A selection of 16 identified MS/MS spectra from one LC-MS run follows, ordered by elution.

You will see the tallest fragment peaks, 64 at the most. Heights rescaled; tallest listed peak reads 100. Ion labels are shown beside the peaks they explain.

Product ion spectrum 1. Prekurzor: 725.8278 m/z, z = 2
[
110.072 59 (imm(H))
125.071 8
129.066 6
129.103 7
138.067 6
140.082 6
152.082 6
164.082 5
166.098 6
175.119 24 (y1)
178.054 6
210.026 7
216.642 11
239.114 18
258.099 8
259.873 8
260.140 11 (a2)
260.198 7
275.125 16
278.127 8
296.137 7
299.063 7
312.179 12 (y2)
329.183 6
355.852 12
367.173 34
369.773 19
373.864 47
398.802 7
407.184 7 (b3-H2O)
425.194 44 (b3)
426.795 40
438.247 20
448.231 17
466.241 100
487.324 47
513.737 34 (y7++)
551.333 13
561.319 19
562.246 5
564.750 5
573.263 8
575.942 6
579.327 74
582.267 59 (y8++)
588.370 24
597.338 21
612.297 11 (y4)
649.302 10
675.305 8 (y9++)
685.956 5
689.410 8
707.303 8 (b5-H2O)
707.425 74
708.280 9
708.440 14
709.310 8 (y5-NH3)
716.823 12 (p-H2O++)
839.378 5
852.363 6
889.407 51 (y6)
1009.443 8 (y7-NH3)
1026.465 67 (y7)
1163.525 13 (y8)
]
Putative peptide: TWHHYNYHHR (confidence 99%)
Elemental formula: C67H83N23O15 | Theoretical neutral mass: 1449.6439 Da

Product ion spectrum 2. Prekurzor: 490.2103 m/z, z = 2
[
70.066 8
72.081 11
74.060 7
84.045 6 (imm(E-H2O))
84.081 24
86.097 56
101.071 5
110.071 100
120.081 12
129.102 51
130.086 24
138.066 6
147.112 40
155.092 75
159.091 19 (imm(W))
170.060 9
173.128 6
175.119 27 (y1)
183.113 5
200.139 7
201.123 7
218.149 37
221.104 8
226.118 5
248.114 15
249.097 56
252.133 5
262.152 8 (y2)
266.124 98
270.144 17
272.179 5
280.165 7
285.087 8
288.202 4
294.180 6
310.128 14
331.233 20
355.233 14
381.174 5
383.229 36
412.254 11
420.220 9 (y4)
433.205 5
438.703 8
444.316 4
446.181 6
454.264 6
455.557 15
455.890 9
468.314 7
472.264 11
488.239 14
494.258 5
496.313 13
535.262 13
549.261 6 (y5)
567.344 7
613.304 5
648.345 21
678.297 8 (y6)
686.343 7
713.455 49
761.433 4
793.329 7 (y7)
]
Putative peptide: WDEEASSR (confidence 90%)
Elemental formula: C40H58N12O17 | Theoretical neutral mass: 978.4043 Da
Apparently also in the isolation window: HQPTAIIAK/2 at m/z 489.79, with 147.11 [y1], 218.15 [y2], 266.12 [b2], 331.23 [y3], 444.32 [y4], 535.26 [b5], 648.35 [b6], 713.46 [y7], 761.43 [b7]

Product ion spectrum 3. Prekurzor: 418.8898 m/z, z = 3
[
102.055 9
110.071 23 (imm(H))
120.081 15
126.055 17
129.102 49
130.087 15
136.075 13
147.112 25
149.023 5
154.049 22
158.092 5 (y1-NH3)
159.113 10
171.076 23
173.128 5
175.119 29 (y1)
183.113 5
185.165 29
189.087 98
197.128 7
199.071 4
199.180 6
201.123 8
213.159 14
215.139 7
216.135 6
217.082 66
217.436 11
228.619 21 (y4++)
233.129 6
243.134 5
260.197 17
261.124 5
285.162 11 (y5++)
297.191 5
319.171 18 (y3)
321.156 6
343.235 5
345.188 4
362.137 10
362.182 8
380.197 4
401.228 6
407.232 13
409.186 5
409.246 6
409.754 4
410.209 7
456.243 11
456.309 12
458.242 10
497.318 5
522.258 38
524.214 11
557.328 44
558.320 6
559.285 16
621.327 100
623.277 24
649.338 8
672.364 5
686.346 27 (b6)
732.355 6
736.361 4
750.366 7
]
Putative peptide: RDSVLDIHGSR (confidence 90%)
Elemental formula: C51H87N19O18 | Theoretical neutral mass: 1253.6476 Da

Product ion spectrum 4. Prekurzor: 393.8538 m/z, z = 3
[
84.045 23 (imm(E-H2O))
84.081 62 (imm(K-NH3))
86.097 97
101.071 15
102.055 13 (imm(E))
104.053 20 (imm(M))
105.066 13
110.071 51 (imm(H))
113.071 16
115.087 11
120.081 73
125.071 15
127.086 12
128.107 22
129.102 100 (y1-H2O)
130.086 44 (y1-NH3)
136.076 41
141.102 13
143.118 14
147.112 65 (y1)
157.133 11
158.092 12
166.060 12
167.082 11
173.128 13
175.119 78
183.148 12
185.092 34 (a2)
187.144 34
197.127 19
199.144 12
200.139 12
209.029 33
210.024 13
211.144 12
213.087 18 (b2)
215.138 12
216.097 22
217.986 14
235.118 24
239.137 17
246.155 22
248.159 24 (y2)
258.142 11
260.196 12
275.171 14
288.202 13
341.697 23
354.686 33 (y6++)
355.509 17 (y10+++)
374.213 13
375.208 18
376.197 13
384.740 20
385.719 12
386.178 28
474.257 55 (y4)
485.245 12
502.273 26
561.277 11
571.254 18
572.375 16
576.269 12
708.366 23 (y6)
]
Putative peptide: DPAGMPHPETK (confidence 99%)
Elemental formula: C50H78N14O17S | Theoretical neutral mass: 1178.5390 Da

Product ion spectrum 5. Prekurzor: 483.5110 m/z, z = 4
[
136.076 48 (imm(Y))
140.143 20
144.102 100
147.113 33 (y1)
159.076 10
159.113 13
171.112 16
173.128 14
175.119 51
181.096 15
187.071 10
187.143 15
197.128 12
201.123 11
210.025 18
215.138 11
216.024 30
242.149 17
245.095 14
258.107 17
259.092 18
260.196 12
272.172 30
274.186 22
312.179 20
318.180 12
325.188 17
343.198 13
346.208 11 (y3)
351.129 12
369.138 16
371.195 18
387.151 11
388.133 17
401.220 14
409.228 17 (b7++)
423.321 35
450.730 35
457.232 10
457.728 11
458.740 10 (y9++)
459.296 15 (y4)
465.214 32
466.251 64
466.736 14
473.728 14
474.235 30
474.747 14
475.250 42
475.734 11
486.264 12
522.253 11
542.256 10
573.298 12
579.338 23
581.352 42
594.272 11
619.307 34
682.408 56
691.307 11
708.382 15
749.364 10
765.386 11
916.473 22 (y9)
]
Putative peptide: KSPVYKNPTPGSSELAQK (confidence 90%)
Elemental formula: C85H139N23O28 | Theoretical neutral mass: 1930.0160 Da

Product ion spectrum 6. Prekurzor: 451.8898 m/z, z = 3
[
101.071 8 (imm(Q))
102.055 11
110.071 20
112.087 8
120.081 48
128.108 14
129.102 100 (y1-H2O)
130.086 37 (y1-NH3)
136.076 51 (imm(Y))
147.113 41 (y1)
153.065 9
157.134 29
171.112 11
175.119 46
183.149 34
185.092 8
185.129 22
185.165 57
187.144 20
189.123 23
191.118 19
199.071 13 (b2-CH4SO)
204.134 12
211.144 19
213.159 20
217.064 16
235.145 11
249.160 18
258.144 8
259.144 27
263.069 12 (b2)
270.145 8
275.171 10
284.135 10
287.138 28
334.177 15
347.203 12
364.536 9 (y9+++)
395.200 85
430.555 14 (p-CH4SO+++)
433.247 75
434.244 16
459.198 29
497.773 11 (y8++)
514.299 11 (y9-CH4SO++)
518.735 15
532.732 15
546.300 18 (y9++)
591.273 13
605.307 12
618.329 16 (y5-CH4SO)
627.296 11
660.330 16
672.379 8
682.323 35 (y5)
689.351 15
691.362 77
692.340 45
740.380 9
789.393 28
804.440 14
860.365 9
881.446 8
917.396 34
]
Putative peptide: M(+15.99)DPLAKPM(+15.99)QYK (confidence 90%)
Elemental formula: C59H96N14O18S2 | Theoretical neutral mass: 1352.6468 Da

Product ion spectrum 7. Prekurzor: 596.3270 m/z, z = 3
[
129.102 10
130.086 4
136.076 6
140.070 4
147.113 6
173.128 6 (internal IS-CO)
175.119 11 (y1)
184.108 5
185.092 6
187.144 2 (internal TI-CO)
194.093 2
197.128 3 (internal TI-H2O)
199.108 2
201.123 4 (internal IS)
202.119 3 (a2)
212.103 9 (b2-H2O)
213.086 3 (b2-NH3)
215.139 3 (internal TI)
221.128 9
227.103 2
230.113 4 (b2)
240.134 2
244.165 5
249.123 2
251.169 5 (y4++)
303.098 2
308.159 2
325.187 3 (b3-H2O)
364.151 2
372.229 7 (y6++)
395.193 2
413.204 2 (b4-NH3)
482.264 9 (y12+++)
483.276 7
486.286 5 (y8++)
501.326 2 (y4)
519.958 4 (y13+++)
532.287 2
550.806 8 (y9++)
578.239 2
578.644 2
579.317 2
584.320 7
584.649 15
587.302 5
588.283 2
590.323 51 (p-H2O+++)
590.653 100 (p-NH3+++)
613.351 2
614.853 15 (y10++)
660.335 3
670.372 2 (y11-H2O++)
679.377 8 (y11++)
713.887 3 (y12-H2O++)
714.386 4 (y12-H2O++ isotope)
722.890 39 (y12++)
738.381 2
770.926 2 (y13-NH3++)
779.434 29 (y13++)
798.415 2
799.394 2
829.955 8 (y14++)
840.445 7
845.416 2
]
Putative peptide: QTISEKEVELEGIRR (confidence 99%)
Elemental formula: C75H131N23O27 | Theoretical neutral mass: 1785.9585 Da

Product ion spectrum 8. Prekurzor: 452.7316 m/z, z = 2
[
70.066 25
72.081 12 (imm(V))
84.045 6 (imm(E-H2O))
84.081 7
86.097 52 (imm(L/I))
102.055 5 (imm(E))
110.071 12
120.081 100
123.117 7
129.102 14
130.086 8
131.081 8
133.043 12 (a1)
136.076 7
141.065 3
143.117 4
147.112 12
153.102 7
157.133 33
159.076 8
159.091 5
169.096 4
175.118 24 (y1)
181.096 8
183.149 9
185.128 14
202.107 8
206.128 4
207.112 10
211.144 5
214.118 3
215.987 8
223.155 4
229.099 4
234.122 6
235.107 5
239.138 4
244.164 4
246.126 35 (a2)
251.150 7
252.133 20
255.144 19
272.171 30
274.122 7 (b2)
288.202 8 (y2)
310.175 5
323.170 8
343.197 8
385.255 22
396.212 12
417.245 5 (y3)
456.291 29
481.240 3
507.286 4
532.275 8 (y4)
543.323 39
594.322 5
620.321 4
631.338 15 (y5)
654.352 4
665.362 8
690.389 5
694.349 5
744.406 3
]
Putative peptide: C(+57.02)LVDELR (confidence 98%)
Elemental formula: C37H65N11O13S | Theoretical neutral mass: 903.4484 Da

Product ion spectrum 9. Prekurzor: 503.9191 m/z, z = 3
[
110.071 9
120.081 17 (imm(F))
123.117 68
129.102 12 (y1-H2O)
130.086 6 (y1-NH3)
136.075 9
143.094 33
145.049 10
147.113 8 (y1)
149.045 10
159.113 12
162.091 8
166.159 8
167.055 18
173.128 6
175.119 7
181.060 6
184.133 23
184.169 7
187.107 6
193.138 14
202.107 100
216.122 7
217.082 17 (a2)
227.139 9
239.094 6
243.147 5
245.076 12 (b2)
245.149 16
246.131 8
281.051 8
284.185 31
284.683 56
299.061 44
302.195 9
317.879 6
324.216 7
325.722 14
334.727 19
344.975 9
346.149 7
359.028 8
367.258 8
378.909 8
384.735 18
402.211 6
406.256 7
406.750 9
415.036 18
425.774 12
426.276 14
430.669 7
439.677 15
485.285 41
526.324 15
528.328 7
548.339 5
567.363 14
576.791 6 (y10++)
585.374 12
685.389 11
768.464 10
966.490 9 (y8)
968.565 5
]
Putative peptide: DEISVDSLDFNKK (confidence 90%)
Elemental formula: C65H104N16O25 | Theoretical neutral mass: 1508.7359 Da

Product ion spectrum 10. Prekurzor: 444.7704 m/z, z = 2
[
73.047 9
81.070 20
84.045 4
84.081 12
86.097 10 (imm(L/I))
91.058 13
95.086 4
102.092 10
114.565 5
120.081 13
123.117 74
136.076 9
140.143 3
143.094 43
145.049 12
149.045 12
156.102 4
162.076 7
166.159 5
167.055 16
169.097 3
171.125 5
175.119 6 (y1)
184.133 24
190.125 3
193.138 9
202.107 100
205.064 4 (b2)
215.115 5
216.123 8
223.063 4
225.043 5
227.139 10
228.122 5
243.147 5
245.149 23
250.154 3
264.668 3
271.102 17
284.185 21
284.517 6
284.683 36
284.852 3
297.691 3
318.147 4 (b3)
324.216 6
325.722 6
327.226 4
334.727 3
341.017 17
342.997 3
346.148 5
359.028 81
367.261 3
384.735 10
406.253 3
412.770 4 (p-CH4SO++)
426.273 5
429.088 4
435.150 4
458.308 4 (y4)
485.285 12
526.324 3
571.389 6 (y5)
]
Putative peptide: M(+15.99)GLLAVLR (confidence 90%)
Elemental formula: C39H73N11O10S | Theoretical neutral mass: 887.5263 Da

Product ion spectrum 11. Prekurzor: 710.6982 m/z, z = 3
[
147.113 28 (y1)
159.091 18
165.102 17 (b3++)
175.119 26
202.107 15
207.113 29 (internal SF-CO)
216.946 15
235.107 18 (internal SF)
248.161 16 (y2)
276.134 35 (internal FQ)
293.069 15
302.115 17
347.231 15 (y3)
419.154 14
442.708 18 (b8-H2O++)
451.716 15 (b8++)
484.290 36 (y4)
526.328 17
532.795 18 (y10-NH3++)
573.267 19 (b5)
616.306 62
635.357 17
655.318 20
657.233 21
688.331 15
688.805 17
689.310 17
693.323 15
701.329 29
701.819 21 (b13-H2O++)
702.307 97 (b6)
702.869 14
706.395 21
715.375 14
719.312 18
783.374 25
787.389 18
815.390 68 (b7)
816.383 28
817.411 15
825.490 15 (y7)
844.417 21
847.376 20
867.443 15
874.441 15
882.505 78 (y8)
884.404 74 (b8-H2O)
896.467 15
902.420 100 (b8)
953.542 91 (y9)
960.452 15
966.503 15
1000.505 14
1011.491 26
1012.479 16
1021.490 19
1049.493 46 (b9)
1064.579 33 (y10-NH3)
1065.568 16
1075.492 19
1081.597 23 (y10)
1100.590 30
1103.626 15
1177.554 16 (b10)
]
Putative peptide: ARTDEELSFQAGDLLHVTK (confidence 99%)
Elemental formula: C92H148N26O32 | Theoretical neutral mass: 2129.0753 Da

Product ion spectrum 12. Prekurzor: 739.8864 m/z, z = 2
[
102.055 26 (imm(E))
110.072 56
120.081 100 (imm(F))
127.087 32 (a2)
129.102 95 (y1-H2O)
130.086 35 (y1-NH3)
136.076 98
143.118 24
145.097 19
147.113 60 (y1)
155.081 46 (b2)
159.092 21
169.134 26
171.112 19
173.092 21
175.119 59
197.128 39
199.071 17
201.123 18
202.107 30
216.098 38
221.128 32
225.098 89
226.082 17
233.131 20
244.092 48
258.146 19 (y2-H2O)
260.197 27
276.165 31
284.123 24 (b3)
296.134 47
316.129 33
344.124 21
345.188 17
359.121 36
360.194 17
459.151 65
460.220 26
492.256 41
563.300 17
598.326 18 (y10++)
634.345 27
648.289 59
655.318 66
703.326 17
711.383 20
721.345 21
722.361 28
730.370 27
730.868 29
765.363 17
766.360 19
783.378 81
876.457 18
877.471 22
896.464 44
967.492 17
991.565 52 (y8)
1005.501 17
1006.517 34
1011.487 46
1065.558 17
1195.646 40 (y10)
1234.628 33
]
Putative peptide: GPEGFGFLLREEK (confidence 90%)
Elemental formula: C68H103N17O20 | Theoretical neutral mass: 1477.7565 Da

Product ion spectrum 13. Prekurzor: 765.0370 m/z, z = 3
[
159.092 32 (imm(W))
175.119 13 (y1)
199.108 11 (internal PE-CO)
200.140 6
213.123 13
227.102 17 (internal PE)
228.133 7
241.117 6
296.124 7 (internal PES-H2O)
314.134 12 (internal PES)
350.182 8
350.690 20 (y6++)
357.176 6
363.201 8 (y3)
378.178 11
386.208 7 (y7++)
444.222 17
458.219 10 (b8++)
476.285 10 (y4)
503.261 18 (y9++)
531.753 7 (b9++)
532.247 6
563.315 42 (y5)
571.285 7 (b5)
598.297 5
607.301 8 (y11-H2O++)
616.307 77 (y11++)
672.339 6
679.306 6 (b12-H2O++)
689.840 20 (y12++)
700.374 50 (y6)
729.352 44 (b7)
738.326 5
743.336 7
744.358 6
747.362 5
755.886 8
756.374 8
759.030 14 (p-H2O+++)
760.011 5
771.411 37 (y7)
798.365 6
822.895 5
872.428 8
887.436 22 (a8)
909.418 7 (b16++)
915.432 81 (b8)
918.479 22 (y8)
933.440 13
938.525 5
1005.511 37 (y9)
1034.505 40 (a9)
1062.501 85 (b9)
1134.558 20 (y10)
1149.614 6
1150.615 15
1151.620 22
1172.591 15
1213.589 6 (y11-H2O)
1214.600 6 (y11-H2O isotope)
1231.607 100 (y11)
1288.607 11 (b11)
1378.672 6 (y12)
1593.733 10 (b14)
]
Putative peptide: LRDGETGWFPESFAHSITSR (confidence 99%)
Elemental formula: C102H149N29O32 | Theoretical neutral mass: 2292.0923 Da

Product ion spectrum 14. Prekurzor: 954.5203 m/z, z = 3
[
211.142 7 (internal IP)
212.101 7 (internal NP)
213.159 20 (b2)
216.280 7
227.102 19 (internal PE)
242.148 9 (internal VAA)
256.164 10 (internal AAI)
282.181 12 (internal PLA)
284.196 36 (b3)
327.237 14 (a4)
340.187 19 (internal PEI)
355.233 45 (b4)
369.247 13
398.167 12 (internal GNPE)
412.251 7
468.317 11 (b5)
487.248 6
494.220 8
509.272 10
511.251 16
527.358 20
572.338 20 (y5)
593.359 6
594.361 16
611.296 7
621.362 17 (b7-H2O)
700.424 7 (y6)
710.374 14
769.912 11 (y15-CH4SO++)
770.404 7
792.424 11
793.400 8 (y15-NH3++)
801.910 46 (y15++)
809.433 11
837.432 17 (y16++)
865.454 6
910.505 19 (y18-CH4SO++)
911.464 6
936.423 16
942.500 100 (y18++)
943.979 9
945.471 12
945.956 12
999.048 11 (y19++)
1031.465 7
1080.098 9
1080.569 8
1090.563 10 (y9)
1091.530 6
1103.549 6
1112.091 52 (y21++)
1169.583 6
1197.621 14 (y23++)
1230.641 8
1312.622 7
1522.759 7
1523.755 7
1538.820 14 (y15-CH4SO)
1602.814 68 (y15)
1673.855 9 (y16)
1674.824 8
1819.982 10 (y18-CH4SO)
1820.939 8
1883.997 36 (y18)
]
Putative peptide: LVAAIGNPEIPLAPGSGTINM(+15.99)EKPQSIK (confidence 90%)
Elemental formula: C126H213N33O40S | Theoretical neutral mass: 2860.5368 Da

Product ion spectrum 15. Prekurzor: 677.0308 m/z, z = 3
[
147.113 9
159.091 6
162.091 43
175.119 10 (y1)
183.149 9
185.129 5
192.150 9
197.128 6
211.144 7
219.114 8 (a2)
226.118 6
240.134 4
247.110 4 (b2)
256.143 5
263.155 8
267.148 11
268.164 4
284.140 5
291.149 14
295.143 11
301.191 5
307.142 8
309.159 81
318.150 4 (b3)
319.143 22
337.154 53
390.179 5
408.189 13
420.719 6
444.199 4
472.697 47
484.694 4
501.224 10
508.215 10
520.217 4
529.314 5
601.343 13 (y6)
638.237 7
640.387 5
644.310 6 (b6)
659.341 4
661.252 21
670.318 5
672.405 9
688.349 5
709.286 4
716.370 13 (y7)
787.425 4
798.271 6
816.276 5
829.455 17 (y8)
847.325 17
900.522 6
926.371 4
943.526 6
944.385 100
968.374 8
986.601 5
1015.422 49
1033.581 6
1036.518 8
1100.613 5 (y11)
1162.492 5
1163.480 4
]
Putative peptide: M(+15.99)VATPQITAGTILDGVNVGR (confidence 90%)
Elemental formula: C86H149N25O29S | Theoretical neutral mass: 2028.0674 Da

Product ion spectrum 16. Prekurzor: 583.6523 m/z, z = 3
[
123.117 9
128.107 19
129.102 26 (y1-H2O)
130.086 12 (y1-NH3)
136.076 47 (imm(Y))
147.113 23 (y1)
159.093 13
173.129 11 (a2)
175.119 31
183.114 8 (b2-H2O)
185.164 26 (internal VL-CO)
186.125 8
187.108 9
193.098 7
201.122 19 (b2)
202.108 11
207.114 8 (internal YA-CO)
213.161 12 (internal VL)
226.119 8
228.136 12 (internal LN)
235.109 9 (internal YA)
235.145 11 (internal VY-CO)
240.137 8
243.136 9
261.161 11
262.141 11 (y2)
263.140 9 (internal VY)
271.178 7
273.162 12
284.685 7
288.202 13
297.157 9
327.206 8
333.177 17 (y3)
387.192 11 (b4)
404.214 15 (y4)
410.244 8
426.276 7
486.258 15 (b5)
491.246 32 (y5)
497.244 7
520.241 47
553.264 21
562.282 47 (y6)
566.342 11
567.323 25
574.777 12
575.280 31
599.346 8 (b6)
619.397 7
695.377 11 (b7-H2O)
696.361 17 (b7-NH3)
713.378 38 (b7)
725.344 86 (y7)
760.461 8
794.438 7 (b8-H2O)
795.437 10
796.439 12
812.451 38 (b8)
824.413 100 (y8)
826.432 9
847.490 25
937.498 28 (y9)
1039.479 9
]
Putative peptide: VTEGVLNVIVYASAADK (confidence 99%)
Elemental formula: C78H129N19O26 | Theoretical neutral mass: 1747.9356 Da

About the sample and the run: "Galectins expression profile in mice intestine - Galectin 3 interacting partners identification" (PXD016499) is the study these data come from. The biological material was derived from Mus musculus. Sample conditions: strain: C57BL/6; material: jejunum enterocytes. Protease used: trypsin. Frag. method: HCD.